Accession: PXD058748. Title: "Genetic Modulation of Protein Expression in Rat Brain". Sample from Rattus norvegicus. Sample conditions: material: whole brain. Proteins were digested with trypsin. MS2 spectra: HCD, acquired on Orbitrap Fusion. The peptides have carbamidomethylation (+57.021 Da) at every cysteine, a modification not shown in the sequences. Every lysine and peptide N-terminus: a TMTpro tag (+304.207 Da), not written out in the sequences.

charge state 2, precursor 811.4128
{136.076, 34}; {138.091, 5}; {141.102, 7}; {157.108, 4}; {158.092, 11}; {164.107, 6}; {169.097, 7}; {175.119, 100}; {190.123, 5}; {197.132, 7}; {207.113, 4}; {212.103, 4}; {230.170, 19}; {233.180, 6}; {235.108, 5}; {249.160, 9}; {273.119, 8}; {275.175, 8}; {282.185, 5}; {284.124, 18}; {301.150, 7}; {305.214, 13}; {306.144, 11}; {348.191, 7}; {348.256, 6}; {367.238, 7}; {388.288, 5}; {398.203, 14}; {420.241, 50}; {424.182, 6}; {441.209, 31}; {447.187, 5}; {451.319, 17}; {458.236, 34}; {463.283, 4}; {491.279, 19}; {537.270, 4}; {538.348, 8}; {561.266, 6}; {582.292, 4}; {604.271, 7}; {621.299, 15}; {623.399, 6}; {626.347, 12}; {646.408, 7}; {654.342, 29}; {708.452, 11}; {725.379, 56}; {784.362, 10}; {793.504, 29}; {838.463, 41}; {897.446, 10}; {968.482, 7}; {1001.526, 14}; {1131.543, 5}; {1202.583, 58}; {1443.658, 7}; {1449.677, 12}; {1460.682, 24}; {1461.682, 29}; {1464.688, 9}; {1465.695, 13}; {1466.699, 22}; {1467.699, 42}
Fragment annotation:
175.119  y1 +R
458.236  y4 +PAD
621.299  y5 +Y
784.362  y6 +Y
897.446  y7 +L
968.482  y8 +A
1131.543  y9 +Y
1202.583  y10 +A
420.241  b1 +D
491.279  b2 +A
654.342  b3 +Y
725.379  b4 +A
838.463  b5 +L
1001.526  b6 +Y
157.108  y1-H2O
158.092  y1-NH3
273.119  y2-NH3
441.209  y4-NH3
604.271  y5-NH3
463.283  a2
626.347  a3
141.102  PA-CO internal
169.097  PA internal
207.113  AY-CO internal
235.108  AY internal
284.124  PAD internal
306.144  AYA internal
348.191  YAL internal
447.187  YPAD internal
537.270  LYYP internal
136.076  immonium Y
305.214  cleaved tag
Best match: DAYALYYPADR
How sure: 0.99
PTMs: only the fixed ones | Monoisotopic mass: 1620.8109 Da | Precursor mass error: +0.1 ppm | Bonds covered: 8 of 10 | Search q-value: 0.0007